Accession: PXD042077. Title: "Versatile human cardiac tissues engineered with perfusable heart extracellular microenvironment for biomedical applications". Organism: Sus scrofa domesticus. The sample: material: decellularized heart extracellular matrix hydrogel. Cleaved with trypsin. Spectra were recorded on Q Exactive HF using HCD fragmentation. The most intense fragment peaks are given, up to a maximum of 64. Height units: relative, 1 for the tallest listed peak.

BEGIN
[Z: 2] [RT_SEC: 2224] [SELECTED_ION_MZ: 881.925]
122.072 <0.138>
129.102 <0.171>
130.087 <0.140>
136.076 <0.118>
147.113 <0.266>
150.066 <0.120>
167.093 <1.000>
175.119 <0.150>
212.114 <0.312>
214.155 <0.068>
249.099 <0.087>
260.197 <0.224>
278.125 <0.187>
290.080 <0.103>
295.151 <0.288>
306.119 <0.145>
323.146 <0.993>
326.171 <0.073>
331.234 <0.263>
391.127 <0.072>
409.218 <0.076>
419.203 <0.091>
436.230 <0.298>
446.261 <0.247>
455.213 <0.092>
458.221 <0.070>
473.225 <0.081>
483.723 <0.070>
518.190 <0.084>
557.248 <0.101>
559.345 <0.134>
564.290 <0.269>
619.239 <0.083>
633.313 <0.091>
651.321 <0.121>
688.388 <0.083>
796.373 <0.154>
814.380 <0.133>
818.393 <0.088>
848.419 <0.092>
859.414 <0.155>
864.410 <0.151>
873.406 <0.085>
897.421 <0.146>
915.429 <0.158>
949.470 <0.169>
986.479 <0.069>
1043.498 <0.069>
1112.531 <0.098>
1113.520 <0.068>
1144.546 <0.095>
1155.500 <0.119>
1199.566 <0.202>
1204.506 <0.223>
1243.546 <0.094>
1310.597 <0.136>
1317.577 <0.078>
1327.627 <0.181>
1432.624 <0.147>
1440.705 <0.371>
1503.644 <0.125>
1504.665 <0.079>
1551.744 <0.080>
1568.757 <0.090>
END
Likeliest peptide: H[Carbamidomethyl]QIQSYTC[Carbamidomethyl]EIDALK
Assignment confidence: 55%
Not ruled out: [Carbamidomethyl]-HQIQSYTC[Carbamidomethyl]EIDALK, probability 35%
Too few site-determining ions to place the modification firmly.
Observed mass: 1761.835 Da
Ions assigned, taking the likeliest candidate: 129.102 (y1-18), 130.087 (y1-17), 136.076 (immonium Y), 147.113 (y1), 167.093 (a1), 260.197 (y2), 290.080 (internal C[Carbamidomethyl]E), 295.151 (a2), 306.119 (b2-17), 323.146 (b2), 331.234 (y3), 391.127 (internal TC[Carbamidomethyl]E), 419.203 (b3-17), 436.230 (b3), 446.261 (y4), 458.221 (b7^2), 518.190 (internal C[Carbamidomethyl]EID), 559.345 (y5), 564.290 (b4), 633.313 (b5-18), 651.321 (b5), 688.388 (y6), 796.373 (b6-18), 814.380 (b6), 848.419 (y7), 873.406 (prec-17^2), 897.421 (b7-18), 915.429 (b7), 949.470 (y8), 1112.531 (y9), 1199.566 (y10), 1204.506 (b9), 1310.597 (y11-17), 1317.577 (b10), 1327.627 (y11), 1432.624 (b11), 1440.705 (y12), 1503.644 (b12), 1551.744 (y13-17), 1568.757 (y13)